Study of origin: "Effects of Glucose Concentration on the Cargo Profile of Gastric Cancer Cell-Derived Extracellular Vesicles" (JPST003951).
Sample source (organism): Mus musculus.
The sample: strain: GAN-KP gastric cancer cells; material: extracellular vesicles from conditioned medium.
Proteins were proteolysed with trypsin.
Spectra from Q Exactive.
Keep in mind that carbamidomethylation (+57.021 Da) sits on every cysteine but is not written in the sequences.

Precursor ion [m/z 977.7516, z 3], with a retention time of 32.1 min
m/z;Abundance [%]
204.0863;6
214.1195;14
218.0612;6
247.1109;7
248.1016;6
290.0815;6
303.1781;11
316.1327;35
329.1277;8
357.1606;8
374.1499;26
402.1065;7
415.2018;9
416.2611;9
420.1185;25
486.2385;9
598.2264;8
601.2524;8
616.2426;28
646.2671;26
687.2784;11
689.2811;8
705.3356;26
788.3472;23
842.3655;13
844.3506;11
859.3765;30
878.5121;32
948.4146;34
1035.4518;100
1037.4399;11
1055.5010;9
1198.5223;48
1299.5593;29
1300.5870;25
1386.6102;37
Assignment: NVCPAM[Oxidation]VAPVCGSDASTYSNECELQR
How sure: almost certain, 99%
Modified residues: oxidation on M6
Theoretical neutral mass: 2930.2303 Da
Bond coverage: 14 of 25
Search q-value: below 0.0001
Observed mass: 2930.233 Da
Stretches of unproven order: N1-V2, P4-M6, P9-V10, C11-A15, N20-E21, C22-E23, Q25-R26
Peak annotations: 1035.4518: y8; 1198.5223: y9; 1386.6102: y11; 316.1327: PAM[Oxidation] internal; 948.4146: y7; 859.3765: b8; 1299.5593: y10; 616.2426: PVCGSD internal; 374.1499: b3; 705.3356: y5; 420.1185: CGSD internal; 788.3472: b7; 214.1195: b2; 842.3655: b8-17; 303.1781: y2; 1055.5010: b10; 416.2611: y3; 486.2385: PAM[Oxidation]VA internal; 415.2018: PAM[Oxidation]V internal; 357.1606: VCP internal; 689.2811: b6; 329.1277: CPA internal; 247.1109: M[Oxidation]V internal; 290.0815: EC internal; 218.0612: CG internal